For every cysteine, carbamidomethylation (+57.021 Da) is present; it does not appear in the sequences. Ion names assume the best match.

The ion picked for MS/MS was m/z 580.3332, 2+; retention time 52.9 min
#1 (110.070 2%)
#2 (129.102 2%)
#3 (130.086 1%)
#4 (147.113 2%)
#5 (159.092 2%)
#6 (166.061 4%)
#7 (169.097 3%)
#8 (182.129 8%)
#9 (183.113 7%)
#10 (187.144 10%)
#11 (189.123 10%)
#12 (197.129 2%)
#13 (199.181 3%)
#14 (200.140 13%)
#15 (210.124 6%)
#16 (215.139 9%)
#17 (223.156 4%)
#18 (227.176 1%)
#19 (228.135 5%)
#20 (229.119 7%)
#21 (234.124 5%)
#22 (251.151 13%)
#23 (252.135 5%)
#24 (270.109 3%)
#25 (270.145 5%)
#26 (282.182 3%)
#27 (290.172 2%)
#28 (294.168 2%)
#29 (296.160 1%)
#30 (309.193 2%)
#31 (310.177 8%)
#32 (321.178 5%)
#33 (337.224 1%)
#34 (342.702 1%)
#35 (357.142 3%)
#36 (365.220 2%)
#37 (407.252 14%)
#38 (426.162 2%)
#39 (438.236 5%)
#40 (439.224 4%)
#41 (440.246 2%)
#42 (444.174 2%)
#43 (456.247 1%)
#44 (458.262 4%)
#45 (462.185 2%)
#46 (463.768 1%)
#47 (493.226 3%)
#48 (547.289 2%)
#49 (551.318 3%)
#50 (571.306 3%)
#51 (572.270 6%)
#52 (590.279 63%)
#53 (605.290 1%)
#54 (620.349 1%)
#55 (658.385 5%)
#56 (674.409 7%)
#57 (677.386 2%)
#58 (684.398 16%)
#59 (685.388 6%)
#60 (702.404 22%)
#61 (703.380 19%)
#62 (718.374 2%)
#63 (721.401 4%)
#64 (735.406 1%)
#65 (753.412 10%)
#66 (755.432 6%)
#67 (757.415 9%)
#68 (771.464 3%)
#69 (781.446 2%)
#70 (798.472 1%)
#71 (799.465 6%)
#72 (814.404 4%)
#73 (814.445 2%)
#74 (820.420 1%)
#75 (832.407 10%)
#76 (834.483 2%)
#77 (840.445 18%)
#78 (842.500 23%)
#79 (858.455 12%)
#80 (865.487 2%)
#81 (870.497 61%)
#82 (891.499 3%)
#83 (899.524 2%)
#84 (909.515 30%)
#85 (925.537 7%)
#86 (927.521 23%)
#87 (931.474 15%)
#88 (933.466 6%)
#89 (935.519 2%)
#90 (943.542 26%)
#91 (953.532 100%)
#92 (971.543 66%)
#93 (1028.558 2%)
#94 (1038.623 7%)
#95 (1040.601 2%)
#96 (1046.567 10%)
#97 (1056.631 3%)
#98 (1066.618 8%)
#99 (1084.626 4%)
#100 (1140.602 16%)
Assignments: y2 +IG 189.123; y3 +T 290.172; y5 +PA 458.262; y8 +PPT 753.412; y9 +R 909.515; y10 +H 1046.567; b2 +LH 251.151; b3 +R 407.252; b6 +PPT 702.404; b7 +P 799.465; b8 +A 870.497; b9 +T 971.543; b10 +I 1084.626; y5-H2O 440.246; y8-H2O 735.406; y9-H2O 891.499; y10-H2O 1028.558; b6-H2O 684.398; b6-H2O++ 342.702; b7-H2O 781.446; b9-H2O 953.532; b10-H2O 1066.618; a2 223.156; a6 674.409; a7 771.464; a8 842.500; a9 943.542; a10 1056.631; internal-PA 169.097; internal-TI-CO 187.144; internal-TI-H2O 197.129; internal-TI 215.139; internal-TPA-H2O 252.135; internal-TPA 270.145; internal-HR 294.168; internal-PPT 296.160; H immonium 110.070
Rank 1: LHRPPTPATIG (prob. 0.99)
Error: +0.8 ppm; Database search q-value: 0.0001; Source protein: Uncharacterized protein (g.14412, A0A1B6EI83); Location: 89-99; Residues the ladder does not order: P4-T6
Probably co-isolated: QVVEIPGDSSK, charge 2, m/z 579.80; its peaks: y1 147.113; b2 228.135; y3 321.178; b4 456.247; y5 493.226; y6 590.279; y8 832.407; y9 931.474

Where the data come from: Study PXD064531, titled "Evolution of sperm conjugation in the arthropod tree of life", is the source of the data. The sample: organism: Cuerna striata; material: spermatostyles (pooled from several males); extract: SDS-PAGE gel slice, in-gel tryptic digest; fraction: gel slice 3. The protease here was trypsin. Spectra from Orbitrap Fusion Lumos.